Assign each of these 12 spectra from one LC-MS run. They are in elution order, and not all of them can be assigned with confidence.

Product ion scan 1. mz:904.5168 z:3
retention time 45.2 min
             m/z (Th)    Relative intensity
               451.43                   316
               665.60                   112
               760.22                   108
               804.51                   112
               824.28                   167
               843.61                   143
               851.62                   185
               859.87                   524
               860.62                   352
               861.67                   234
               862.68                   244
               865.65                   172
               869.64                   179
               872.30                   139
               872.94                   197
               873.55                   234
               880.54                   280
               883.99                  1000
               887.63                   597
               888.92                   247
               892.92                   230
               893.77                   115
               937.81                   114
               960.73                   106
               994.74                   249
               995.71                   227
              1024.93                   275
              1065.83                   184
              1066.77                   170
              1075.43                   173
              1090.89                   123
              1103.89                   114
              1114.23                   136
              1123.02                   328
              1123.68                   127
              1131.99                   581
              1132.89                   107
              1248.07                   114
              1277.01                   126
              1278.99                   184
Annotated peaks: 451.43: y1 +K[TMTpro], 665.60: y3 +TL, 880.54: y5 +SQ, 937.81: y6 +G, 994.74: y7 +G, 760.22: b12^2, 824.28: b13^2 +Q, 859.87: b14^2 +A, 862.68: y5-18, 1065.83: y8 or b19-18^2
Putative IDs:
* K[TMTpro]TAAELLQSQGSQAGGSQTLK[TMTpro] | 0.75
* [TMTpro]-KTAAELLQSQGSQAGGSQTLK[TMTpro] | 0.15
The site of the modification is ambiguous.
From protein: Septin-6 (SEPTIN6, Q14141) | Position in protein: 400-420 | Taxon: Homo sapiens

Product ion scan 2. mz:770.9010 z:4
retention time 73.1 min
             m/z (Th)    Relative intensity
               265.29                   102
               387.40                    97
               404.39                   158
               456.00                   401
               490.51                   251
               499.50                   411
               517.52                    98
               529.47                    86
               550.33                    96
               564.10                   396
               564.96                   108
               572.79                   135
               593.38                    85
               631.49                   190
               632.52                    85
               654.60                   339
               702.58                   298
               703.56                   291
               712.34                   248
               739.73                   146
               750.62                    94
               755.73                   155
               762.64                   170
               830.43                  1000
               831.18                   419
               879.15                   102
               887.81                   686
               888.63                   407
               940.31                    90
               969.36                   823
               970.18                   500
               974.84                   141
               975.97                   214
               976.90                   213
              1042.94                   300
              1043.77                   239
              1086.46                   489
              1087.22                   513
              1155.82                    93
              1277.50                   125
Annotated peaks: 529.47: y4, 265.29: y4^2, 593.38: y10^2, 887.81: y16^2, 969.36: y17^2 +Y, 1042.94: y18^2 +F, 1086.46: y19^2 +S, 404.39: b1 +[TMTpro]-V, 517.52: b2 +I, 631.49: b3 +N, 702.58: b4 +A, 456.00: b6^2 +AH, 572.79: b8^2 +SF, 654.60: b9^2 +Y, 712.34: b10^2 +N[Deamidated], 387.40: y6^2 or b5^2, 499.50: b7^2 or b2-18, 632.52: b3 13C
Putative IDs:
* [TMTpro]-VINAAHSFYN[Deamidated]GTTTLPISDEDRTPR | 0.30

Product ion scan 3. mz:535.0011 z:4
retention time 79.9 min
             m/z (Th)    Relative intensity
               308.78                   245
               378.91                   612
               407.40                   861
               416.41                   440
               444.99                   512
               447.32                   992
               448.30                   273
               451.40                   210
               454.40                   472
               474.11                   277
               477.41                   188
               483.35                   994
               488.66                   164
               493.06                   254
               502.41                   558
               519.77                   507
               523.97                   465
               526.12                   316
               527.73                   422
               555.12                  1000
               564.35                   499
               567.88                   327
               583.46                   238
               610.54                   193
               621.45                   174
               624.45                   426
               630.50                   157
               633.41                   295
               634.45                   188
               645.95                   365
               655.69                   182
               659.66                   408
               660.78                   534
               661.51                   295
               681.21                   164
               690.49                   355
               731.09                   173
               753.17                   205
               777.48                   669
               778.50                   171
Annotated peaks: 474.11: y4, 502.41: a3
Putative IDs:
* [TMTpro]-GAPSQDDESGGIEDSPDR at M+1 | 0.40

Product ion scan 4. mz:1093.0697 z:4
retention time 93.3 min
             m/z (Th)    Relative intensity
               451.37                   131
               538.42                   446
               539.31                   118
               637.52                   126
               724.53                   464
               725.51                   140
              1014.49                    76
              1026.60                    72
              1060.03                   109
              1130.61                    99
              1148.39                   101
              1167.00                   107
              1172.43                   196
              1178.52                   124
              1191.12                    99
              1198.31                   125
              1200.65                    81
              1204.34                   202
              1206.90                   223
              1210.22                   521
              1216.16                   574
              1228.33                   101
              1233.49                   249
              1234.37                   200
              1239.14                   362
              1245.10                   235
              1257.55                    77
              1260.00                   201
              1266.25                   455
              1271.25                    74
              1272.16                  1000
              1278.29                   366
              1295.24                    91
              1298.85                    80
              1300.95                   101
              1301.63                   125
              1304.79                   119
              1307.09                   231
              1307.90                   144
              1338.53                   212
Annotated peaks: 451.37: y1 +K[TMTpro], 538.42: y2 +S, 637.52: y3 +V, 724.53: y4 +S, 1178.52: y22^2, 1206.90: b19^2, 1257.55: b20^2 +T, 1026.60: y19-18^2, 1301.63: b9-17, 539.31: y2 13C, 725.51: y4 13C
Putative IDs:
* [TMTpro]-NNQTVLEQSIETTNHVVSITTSGPGTGDSDSGISVSK[TMTpro] at M+1 | 0.85
Molecular formula: C170[13C]14H305N47[15N]4O70 | From protein: Zinc fingers and homeoboxes protein 2 (ZHX2, Q9Y6X8) | Position in protein: 147-183 | Taxon: Homo sapiens

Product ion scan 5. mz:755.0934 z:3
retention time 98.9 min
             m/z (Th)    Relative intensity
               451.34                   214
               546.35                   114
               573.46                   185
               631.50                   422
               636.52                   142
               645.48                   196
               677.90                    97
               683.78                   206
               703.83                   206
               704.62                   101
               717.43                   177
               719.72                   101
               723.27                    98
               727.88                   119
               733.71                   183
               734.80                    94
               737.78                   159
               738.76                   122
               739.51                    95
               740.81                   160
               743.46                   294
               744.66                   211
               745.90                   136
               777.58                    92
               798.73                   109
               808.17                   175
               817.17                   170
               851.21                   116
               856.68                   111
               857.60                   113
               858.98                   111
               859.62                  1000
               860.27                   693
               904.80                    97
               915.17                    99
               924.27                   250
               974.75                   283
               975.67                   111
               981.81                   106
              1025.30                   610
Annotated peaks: 631.50: y5, 859.62: y7 +DI, 974.75: y8 +D, 924.27: y13^2, 981.81: y14^2 +D, 1025.30: y15^2 +S, 546.35: b5, 857.60: b8 +PLT, 645.48: b9^2 +K[TMTpro], 817.17: b12^2 +DDI, 808.17: b12-18^2, 856.68: b13-18^2, 915.17: b14^2 or y13-18^2, 975.67: y8 13C
Putative IDs:
* ITSDEPLTK[TMTpro]DDIPVFLR | 0.99
Molecular formula: C96[13C]7H168N22[15N]2O32 | From protein: Ataxin-10 (ATXN10, Q9UBB4) | Position in protein: 254-270 | Taxon: Homo sapiens

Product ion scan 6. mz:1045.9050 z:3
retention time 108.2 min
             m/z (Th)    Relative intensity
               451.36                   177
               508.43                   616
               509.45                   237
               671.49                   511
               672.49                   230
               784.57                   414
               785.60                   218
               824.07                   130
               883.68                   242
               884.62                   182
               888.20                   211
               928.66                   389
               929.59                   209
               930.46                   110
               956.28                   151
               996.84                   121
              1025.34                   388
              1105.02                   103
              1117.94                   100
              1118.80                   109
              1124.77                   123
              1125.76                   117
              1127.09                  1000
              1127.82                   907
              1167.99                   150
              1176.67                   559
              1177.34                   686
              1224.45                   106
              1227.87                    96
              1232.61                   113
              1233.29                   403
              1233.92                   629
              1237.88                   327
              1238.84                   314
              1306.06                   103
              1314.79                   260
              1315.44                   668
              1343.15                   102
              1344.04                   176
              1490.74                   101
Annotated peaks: 451.36: y1 +K[TMTpro], 508.43: y2 +G, 671.49: y3 +Y, 784.57: y4 +L, 883.68: y5 +V, 996.84: y6 +I, 1124.77: y7 +Q, 956.28: b15^2, 1127.09: b18^2 +TQI, 1176.67: b19^2 +V, 1233.29: b20^2 +L, 1314.79: b21^2 +Y, 1343.15: b22^2 +G, 1224.45: b20-18^2, 509.45: y2 13C, 672.49: y3 13C, 785.60: y4 13C
Putative IDs:
* [TMTpro]-AYSSSQ[Deamidated]PVISAQEQETQIVLYGK[TMTpro] | 0.30
* [TMTpro]-AYSSSQPVISAQ[Deamidated]EQETQIVLYGK[TMTpro] | 0.20
* [TMTpro]-AYSSSQPVISAQEQ[Deamidated]ETQIVLYGK[TMTpro] | 0.20
* [TMTpro]-AYSSSQPVISAQEQETQ[Deamidated]IVLYGK[TMTpro] | 0.15
The site of the modification is ambiguous.
From protein: Bifunctional 3'-5' exonuclease/ATP-dependent helicase WRN (WRN, Q14191) | Position in protein: 1137-1159 | Taxon: Homo sapiens

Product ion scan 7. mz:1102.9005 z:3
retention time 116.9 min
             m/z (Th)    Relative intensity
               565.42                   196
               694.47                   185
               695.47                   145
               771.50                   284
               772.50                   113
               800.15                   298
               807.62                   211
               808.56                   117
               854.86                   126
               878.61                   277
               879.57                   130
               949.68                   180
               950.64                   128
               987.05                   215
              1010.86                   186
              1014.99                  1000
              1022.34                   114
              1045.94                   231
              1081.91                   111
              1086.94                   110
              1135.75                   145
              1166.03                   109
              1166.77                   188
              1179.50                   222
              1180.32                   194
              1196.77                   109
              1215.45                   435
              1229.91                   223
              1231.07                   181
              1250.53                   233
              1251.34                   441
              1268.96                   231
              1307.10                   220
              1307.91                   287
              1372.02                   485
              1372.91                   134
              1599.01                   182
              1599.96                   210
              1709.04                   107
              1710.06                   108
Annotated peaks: 565.42: y2 +NK[TMTpro], 694.47: y3 +E, 807.62: y4 +L, 878.61: y5 +A, 949.68: y6 +A, 1135.75: y7 +W, 1709.04: y12, 854.86: y12^2, 1010.86: y15^2 +PVD, 1268.96: y20^2, 771.50: b4, 800.15: b12^2, 1022.34: b16^2, 1086.94: b17^2 +Q[Deamidated], 1179.50: b18^2 +W, 1215.45: b19^2 +A, 1250.53: b20^2 +A, 1307.10: b21^2 +L, 1372.02: b22^2 +E, 772.50: b4 13C, 808.56: y4 13C, 879.57: y5 13C, 950.64: y6 13C, 1710.06: y12 13C
Putative IDs:
* [TMTpro]-HTEVPTGTC[Carbamidomethyl]PVDPFEAQ[Deamidated]WAALENK[TMTpro] | 0.40

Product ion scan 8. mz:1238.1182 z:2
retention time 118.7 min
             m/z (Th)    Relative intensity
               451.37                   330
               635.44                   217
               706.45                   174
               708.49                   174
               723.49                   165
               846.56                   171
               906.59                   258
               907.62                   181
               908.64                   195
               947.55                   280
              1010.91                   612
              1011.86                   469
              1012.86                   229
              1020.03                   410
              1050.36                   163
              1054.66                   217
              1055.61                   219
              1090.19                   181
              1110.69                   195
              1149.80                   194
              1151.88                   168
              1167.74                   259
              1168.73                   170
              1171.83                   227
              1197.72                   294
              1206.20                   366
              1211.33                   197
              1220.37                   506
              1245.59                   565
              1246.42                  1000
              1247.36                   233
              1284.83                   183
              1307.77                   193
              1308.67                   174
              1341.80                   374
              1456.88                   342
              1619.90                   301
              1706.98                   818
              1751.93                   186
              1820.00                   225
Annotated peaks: 451.37: y1 +K[TMTpro], 846.56: y4 +TYM, 947.55: y5 +T, 1110.69: y6 +Y, 1197.72: y7 +S, 1284.83: y8 +S, 1341.80: y9 +G, 1456.88: y10 +D, 1619.90: y11 +Y, 1706.98: y12 +S, 1820.00: y13 +L
Putative IDs:
* LSDGGLLLSYDGSSYTTYMK[TMTpro] | 0.90
Molecular formula: C104[13C]7H172N22[15N]2O37S | From protein: Acetyl-CoA carboxylase 1 (ACACA, Q13085) | Position in protein: 709-728 | Taxon: Homo sapiens

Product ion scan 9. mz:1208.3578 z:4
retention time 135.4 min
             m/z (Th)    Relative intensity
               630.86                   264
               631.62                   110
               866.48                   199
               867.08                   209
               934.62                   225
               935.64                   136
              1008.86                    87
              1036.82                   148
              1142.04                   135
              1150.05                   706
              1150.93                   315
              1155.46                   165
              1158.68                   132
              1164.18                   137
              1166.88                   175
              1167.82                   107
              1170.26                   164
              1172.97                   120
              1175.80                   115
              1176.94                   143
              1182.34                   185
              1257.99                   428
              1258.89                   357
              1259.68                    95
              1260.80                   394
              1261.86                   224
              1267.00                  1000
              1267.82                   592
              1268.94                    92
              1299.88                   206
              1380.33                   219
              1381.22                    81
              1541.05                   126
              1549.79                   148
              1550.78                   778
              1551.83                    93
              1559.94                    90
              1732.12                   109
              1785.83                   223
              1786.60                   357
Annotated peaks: none made
Putative IDs: unassigned

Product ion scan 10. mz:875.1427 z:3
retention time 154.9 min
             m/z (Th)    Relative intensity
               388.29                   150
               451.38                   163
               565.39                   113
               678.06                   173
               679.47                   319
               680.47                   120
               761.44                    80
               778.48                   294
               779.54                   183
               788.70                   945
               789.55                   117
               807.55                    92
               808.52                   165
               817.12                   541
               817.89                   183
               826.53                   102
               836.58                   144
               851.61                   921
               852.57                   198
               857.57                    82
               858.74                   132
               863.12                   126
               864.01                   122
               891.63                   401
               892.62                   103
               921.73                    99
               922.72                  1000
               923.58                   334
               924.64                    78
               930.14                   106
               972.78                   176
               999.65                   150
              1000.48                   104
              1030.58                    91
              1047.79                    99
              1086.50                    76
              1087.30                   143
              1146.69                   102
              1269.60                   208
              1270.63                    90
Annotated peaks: 451.38: y1 +K[TMTpro], 565.39: y2 +N, 679.47: y3 +N, 778.48: y4 +V, 891.63: y5 +I, 1047.79: y7 +GV, 836.58: b5, 999.65: b6 +Y, 1146.69: b7 +F, 788.70: b11^2, 817.12: b12^2 +G, 922.72: b14^2 +VI, 972.78: b15^2 +V, 1086.50: b17^2 +NN, 761.44: y4-17, 857.57: b13-18^2, 680.47: y3 13C, 779.54: y4 13C, 892.62: y5 13C, 1000.48: b6 13C
Putative IDs:
* [TMTpro]-DGVFLYFEDNAGVIVNNK[TMTpro] at M+1 | 0.60
* [TMTpro]-DGVFLYFEDN[Deamidated]AGVIVNNK[TMTpro] | 0.25
The extra dalton could be deamidation or an isotope peak.
From protein: Large ribosomal subunit protein uL14 (RPL23, P62829) | Position in protein: 92-109 | Taxon: Homo sapiens

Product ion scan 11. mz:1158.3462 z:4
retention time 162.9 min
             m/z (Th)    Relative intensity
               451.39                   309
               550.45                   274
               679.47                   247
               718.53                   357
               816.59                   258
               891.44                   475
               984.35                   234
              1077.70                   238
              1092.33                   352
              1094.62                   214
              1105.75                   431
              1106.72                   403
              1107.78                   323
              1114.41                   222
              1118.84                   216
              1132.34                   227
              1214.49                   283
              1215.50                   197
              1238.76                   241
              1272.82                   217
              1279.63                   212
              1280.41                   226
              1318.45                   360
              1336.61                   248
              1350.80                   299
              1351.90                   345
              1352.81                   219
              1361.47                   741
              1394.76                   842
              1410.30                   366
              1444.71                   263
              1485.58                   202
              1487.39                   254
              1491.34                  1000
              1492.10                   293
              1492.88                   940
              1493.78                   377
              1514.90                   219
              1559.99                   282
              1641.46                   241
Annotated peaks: 451.39: y1 +K[TMTpro], 550.45: y2 +V, 679.47: y3 +E, 816.59: y4 +H, 1077.70: y6 +NF, 1279.63: y16^2, 718.53: b4, 1350.80: b10
Putative IDs:
* [TMTpro]-VSNISADDMLYTETDLEESMDK[TMTpro]IETINFHEVK[TMTpro] at M+1 | 0.55
* [TMTpro]-VSNISADDMLYTETDLEESMDK[TMTpro]IETIN[Deamidated]FHEVK[TMTpro] | 0.15
* [TMTpro]-VSN[Deamidated]ISADDMLYTETDLEESMDK[TMTpro]IETINFHEVK[TMTpro] | 0.05

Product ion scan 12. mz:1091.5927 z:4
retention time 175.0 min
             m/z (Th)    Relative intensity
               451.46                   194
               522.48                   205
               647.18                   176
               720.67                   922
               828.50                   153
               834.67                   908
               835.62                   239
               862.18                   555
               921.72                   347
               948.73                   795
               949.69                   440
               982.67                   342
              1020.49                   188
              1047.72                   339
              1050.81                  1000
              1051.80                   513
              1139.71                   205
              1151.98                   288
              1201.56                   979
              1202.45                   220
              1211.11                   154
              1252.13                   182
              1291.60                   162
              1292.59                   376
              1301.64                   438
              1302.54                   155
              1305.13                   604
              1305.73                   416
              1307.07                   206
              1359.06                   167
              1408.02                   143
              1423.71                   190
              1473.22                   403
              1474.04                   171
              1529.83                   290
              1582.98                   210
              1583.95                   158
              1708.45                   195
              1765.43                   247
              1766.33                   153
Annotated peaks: 451.46: y1 +K[TMTpro], 522.48: y2 +A, 834.67: y5 +PSQ, 948.73: y6 +N, 1047.72: y7 +V, 1305.73: y9 +EE, 647.18: b6^2, 720.67: b7^2 +F, 1201.56: b15^2, 1252.13: b16^2 +T, 1301.64: b17^2 +V, 1423.71: b19^2 +DE, 1473.22: b20^2 +V, 1529.83: b21^2 +I, 1708.45: b24^2 +EEV, 1765.43: b25^2 +N, 835.62: y5 13C, 949.69: y6 13C
Putative IDs:
* [TMTpro]-SK[TMTpro]EEPLFPFN[Deamidated]LDEFVTVDEVIEEVNPSQAK[TMTpro] | 0.80

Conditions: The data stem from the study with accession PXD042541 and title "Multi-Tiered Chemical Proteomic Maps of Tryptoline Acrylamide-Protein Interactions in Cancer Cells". The sample was sourced from Homo sapiens. Conditions of this sample: strain: Ramos; material: cells. The digesting enzyme was trypsin. The data were collected using CID fragmentation. Expect fragment mass errors of up to 0.5 m/z.